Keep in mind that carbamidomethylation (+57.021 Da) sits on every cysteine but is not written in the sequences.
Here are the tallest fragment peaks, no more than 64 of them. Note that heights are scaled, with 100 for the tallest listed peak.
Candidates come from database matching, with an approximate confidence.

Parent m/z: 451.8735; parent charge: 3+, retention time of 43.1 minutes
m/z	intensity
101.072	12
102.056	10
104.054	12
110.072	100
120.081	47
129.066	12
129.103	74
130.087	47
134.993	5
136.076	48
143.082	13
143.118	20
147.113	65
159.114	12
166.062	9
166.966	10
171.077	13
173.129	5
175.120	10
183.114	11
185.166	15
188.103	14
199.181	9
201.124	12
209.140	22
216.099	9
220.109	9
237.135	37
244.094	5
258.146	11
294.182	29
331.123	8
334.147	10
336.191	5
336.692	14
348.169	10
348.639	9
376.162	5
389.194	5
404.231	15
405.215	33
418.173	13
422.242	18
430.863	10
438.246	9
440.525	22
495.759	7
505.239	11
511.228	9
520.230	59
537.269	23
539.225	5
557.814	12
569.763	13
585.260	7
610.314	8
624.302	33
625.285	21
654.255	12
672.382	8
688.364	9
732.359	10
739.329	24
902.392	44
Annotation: 147.113 is y1 +K, 294.182 is y2 +F, 422.242 is y3 +Q, 537.269 is y4 +D, 624.302 is y5 +S, 739.329 is y6 +D, 902.392 is y7 +Y, 520.230 is y8++ +H, 569.763 is y9++ +V, 216.099 is b2 +NT, 129.103 is y1-H2O, 130.087 is y1-NH3, 404.231 is y3-H2O, 405.215 is y3-NH3, 511.228 is y8-H2O++, 188.103 is a2, 173.129 is TV-CO internal, 183.114 is TV-H2O internal, 201.124 is TV internal, 209.140 is VH-CO internal, 237.135 is VH internal, 244.094 is DQ internal, 331.123 is SDQ internal, 101.072 is Q immonium, 110.072 is H immonium, 120.081 is F immonium, 136.076 is Y immonium
Possible identities: {"NTVHYDSDQFK": "99%"}
Source protein: Cytochrome P450 2F2 (Cyp2f2, P33267)
Residues whose order the peaks leave open: N1-T2

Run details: Sample from Mus musculus. The sample: material: primary hepatocytes; genotype: liver-specific Cluh knockout. The proteins had been digested by trypsin. Precursors were fragmented using HCD; instrument: Q Exactive.